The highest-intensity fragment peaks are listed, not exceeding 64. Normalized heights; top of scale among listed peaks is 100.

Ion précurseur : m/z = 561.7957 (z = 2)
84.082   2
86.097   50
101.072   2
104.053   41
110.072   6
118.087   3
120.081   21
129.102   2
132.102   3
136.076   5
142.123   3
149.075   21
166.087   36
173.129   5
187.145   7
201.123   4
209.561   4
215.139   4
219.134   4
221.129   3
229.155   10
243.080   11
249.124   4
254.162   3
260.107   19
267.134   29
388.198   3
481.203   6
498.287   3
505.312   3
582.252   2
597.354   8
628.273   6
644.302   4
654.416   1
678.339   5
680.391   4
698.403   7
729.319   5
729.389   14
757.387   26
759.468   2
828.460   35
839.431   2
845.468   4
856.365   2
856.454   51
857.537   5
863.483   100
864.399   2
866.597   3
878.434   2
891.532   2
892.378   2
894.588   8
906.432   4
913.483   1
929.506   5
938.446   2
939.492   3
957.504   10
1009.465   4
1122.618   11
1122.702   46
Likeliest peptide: MQPRMLVTF, secure
Elemental formula: C50H83N13O12S2
Precursor error: +3.8 ppm
Explained intensity: 71%
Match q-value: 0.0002
Source protein: 26S proteasome non-ATPase regulatory subunit 2 (PSMD2, Q13200)
Location: 825-833
Order not fixed by the main ion series: M1-Q2, P3-M5
Peak assignments:
84.082   2 <?>
86.097   50 <immonium L/I>
101.072   2 <immonium Q>
104.053   41 <immonium M>
110.072   6 <?>
118.087   3 <?>
120.081   21 <immonium F>
129.102   2 <?>
132.102   3 <?>
136.076   5 <?>
142.123   3 <?>
149.075   21 <?>
166.087   36 <y1>
173.129   5 <internal VT-CO>
187.145   7 <?>
201.123   4 <internal VT>
209.561   4 <?>
215.139   4 <?>
219.134   4 <?>
221.129   3 <?>
229.155   10 <?>
243.080   11 <b2-NH3>
249.124   4 <y2-H2O>
254.162   3 <internal PR>
260.107   19 <b2>
267.134   29 <y2>
388.198   3 <?>
481.203   6 <?>
498.287   3 <internal PRML>
505.312   3 <?>
582.252   2 <?>
597.354   8 <internal PRMLV>
628.273   6 <?>
644.302   4 <b5>
654.416   1 <?>
678.339   5 <?>
680.391   4 <?>
698.403   7 <internal PRMLVT>
729.319   5 <?>
729.389   14 <a6>
757.387   26 <b6>
759.468   2 <?>
828.460   35 <a7>
839.431   2 <b7-NH3>
845.468   4 <y7-H2O>
856.365   2 <?>
856.454   51 <b7>
857.537   5 <?>
863.483   100 <y7>
864.399   2 <?>
866.597   3 <?>
878.434   2 <?>
891.532   2 <?>
892.378   2 <?>
894.588   8 <?>
906.432   4 <?>
913.483   1 <?>
929.506   5 <a8>
938.446   2 <?>
939.492   3 <b8-H2O>
957.504   10 <b8>
1009.465   4 <?>
1122.618   11 <?>
1122.702   46 <?>

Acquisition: The biological source of the sample is Homo sapiens. Tumor homogenized in CHAPS lysis buffer; MHC class I peptides immunoprecipitated with W6/32 antibody beads, dried; nano-LC C18 56-min gradient on Q Exactive HF, data-dependent top-20 MS/MS. Conditions of this sample: material: ovarian tumor tissue; clinical group: high-grade serous ovarian carcinoma; extract: MHC class I immunoprecipitated peptides (W6/32). Enzyme field: none; sample not digested. Acquired on Q Exactive HF.